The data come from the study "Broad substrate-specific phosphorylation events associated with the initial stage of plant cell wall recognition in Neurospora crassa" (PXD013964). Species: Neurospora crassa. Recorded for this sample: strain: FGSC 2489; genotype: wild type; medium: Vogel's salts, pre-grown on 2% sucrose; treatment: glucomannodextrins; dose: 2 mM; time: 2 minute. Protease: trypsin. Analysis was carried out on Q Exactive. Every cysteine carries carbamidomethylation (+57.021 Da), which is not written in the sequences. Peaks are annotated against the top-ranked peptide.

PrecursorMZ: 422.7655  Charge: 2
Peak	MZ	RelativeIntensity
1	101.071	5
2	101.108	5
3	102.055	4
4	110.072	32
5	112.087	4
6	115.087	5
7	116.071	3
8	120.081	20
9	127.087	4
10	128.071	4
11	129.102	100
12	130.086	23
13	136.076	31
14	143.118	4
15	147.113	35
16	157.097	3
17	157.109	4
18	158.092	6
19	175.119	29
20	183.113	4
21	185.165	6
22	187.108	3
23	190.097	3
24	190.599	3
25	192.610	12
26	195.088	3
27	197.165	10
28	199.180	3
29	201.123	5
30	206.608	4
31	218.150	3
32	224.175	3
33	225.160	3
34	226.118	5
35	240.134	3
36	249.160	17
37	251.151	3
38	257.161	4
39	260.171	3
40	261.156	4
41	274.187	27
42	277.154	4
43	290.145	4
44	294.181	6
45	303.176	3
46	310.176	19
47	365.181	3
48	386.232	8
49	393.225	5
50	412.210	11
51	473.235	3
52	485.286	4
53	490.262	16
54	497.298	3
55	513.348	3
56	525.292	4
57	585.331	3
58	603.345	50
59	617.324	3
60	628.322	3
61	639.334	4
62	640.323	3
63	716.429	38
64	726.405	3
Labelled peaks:
101.108 a1
102.055 imm(E)
112.087 imm(R-NH3)
157.109 y1-H2O
158.092 y1-NH3
175.119 y1
224.175 b2-H2O
225.160 b2-NH3
257.161 y2-NH3
274.187 y2
473.235 y4-NH3
490.262 y4
585.331 y5-H2O
603.345 y5
716.429 y6
Best candidate: KLLSEVR
Assignment confidence: very high, 99%
Mods: none | Formula: C37H69N11O11 | Calculated mass: 843.5178 Da | Precursor error: -1.6 ppm | Explained intensity: 31% | Bond coverage: 5 of 6 | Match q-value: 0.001 | Source protein: Methylenetetrahydrofolate dehydrogenase [NAD(+)] (NCU00963, V5IRP0) | Residues: 21-27 | Protein's organism: Neurospora crassa